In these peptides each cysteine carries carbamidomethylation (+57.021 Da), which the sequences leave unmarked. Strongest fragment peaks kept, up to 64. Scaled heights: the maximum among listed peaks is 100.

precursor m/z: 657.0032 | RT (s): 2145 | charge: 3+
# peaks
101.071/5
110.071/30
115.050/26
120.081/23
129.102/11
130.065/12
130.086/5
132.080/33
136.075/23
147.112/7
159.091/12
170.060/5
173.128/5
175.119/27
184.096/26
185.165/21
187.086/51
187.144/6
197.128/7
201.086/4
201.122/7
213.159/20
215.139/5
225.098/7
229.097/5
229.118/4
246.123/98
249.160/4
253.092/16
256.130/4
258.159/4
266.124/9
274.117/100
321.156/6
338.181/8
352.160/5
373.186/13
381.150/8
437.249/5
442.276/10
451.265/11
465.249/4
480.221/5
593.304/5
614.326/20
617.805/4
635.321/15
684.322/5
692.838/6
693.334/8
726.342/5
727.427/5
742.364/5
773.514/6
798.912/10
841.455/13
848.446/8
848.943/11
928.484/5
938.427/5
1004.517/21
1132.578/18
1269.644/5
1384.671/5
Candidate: SWVLVDHQYNIYLYR (99%)
Elemental formula: C94H133N23O24
Calculated mass: 1967.9894 Da
From protein: Tubulin--tyrosine ligase (Ttl, P38585)
Location: 203-217
Organism: Mus musculus
Observed mass: 1967.988 Da
Identified fragments:
274.12  b2
246.12  a2
110.07  imm(H)
175.12  y1
136.08  imm(Y)
185.17  int. VL-28
1004.52  y7
614.33  y4
213.16  int. VL
1132.58  y8
253.09  int. DH
635.32  y9^2
841.46  y6
373.19  b3
159.09  imm(W)
848.94  y13^2 iso1
451.27  y3
798.91  y12^2
266.12  int. HQ
848.45  y13^2
381.15  int. DHQ
338.18  y2
693.33  y10^2 iso1
225.10  int. DH-28
692.84  y10^2
321.16  y2-17
352.16  int. VDH
1384.67  y10
684.32  y10-17^2
1269.64  y9
742.36  y11^2
480.22  int. VDHQ
101.07  imm(Q)

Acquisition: The sample was sourced from Mus musculus. Recorded for this sample: strain: C57BL/6; material: brain tissue; treatment: sham (saline injection); time: 3 days after surgery; extract: succinyllysine-enriched peptides. Protease used: trypsin. Instrument: Q Exactive HF; fragmentation: HCD.